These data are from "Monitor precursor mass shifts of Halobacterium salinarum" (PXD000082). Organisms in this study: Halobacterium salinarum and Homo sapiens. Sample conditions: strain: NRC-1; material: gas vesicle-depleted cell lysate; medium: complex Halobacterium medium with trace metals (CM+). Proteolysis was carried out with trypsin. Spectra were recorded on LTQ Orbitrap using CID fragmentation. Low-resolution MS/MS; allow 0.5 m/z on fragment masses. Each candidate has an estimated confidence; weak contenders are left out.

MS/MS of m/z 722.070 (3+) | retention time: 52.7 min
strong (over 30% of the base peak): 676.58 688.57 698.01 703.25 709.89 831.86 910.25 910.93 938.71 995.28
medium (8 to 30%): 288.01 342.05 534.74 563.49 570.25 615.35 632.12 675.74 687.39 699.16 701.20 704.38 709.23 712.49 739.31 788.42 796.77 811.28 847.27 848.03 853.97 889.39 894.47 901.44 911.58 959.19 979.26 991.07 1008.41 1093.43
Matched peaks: 938.71 b19++; 995.28 b20++; 688.57 b14++; 831.86 b17++; 788.42 y7; 687.39 y6; 796.77 b16++; 1093.43 b11; 889.39 b18++; 739.31 b15++ or a8; 288.01 y2; 901.44 y8
Best hit: LPVVDDAGNLVGIITNADVIR
Confidence in the match: high
Mods: none | Formula: C95H162N26O31 | Bonds covered: 9 of 20 | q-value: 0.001 | Source protein: CBS/parB domain protein (imd1, Q9HRK9) | Protein positions: 105-125 | Neutral mass: 2163.188 Da | Stretches of unproven order: L1-V11, G12-I13